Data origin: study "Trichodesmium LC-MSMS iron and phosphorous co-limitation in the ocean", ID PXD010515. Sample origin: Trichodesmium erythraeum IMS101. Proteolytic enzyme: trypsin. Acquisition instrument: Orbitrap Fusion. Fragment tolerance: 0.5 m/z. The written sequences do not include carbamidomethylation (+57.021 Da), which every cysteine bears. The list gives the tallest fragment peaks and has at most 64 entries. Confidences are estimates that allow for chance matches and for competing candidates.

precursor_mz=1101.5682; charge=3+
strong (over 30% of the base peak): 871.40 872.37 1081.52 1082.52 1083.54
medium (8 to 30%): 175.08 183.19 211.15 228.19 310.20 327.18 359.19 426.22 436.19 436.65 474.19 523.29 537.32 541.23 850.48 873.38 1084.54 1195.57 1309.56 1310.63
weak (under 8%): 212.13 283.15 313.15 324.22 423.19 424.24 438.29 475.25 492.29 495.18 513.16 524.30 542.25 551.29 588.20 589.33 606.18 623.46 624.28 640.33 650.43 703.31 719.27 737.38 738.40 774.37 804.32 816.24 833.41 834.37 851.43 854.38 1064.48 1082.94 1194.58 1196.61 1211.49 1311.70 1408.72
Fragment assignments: y(1) (175.08); b(2)-NH3 (211.15); b(2) (228.19); a(3) (313.15); b(3)-NH3 (324.22); y(3) (359.19); y(8)^2 (436.19); b(4) (438.29); y(4) (474.19); y(4) iso1 (475.25); a(5) (523.29); y(10)^2 (541.23); b(5) (551.29); y(5) (589.33); b(6) (650.43); y(6) (703.31); b(7) (737.38); y(7) (774.37); b(8) (850.48); b(8) iso1 (851.43); y(8)-NH3 (854.38); y(8) (871.40); y(8) iso1 (872.37); y(10)-NH3 (1064.48); y(10) (1081.52); y(10) iso1 (1082.52); y(11) (1194.58); y(12) (1309.56); y(13) (1408.72)
Rank 1: LNIPIVSLLDTNCDPTQVDIPIPANDDAIR - 99%
PTMs: only the fixed ones; Formula: C143H236N38O49S; Calculated mass: 3301.6864 Da; Precursor mass error: -1.1 ppm; Bond coverage: 17 of 29; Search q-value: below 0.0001; Source protein: Small ribosomal subunit protein uS2 (rpsB, Q116Q2); Species: Trichodesmium erythraeum; Neutral mass: 3301.683 Da; Order not shown by the fragments: L1-N2, I3-P4, L9-Q17, P21-I22, A28-I29